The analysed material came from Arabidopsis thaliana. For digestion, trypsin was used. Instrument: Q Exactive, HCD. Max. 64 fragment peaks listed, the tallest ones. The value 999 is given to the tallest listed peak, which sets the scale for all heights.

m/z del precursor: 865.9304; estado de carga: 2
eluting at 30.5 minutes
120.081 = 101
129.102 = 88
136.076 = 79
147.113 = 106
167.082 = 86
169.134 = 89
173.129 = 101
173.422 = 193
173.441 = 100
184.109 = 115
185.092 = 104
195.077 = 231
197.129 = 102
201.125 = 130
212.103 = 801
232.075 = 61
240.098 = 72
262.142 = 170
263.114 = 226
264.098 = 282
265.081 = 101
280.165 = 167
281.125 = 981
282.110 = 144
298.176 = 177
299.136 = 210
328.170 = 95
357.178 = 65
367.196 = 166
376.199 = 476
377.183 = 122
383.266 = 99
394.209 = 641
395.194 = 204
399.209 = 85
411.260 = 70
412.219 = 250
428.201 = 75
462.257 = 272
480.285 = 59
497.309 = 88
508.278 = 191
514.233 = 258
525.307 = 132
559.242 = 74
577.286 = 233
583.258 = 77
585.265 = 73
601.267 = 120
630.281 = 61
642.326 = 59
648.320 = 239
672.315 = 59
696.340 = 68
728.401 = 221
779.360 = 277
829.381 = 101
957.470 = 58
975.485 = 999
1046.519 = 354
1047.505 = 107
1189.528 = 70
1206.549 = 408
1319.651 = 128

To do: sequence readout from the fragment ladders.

The neutral mass of the precursor (m/z 865.9304, 2+) is 1729.846 Da.

y fragments, read from the C-terminus, starting with one water and one proton (19.018):
y1 147.113: +128.095 = K
y2 262.142: +115.029 = D
y4 462.257: +200.115 = maybe L/I + S, or T + V; order not shown
y5 577.286: +115.029 = D
y6 648.320: +71.034 = A
y7 779.360: +131.040 = M
y9 975.485: +196.125 = maybe P + V; order not shown
y10 1046.519: +71.034 = A
y11 1206.549: +160.030 = C(+57.02)
y12 1319.651: +113.102 = L/I
Intact peptide (MH+) less the final y ion: 411.20 = a stretch that the mass alone does not identify

The b-ion series, read from the N-terminus, with a start of 1.007 (one proton):
b2 212.103: +211.096 = maybe N + P; order not shown
b3 299.136: +87.033 = S
b4 412.219: +113.083 = L/I
b5 525.307: +113.088 = L/I

These singly charged ions give only part of the sequence: <211.096>SLLC[+57.0215]A<196.125>MAD<200.115>DK. Leu and Ile weigh the same, so both are written L.

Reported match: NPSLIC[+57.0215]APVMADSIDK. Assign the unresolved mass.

Gap 211.096 -> NP (211.096)
Gap 196.125 -> PV (196.121)
Gap 200.115 -> SI (200.116)
Its calculated mass is 1729.838 Da, and the precursor gives 1729.846.

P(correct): 0.99
What each peak is:
mz,ion
129.102,y1-H2O
147.113,y1
167.082,internal PS-H2O
169.134,internal PV-CO
173.129,internal SL-CO
184.109,a2
185.092,internal PS
195.077,b2-NH3
197.129,internal PV
201.125,internal SL
212.103,b2
232.075,internal C[+57.0215]A
262.142,y2
280.165,internal PSL-H2O
281.125,b3-H2O
282.110,b3-NH3
298.176,internal PSL
299.136,b3
328.170,internal PVM
394.209,b4-H2O
395.194,b4-NH3
399.209,internal APVM
411.260,internal PSLI
412.219,b4
462.257,y4
497.309,a5
508.278,b5-NH3
514.233,internal PVMAD
525.307,b5
577.286,y5
601.267,internal PVMADS
642.326,internal PSLIC[+57.0215]A
648.320,y6
779.360,y7
957.470,y9-H2O
975.485,y9
1046.519,y10
1189.528,y11-NH3
1206.549,y11
1319.651,y12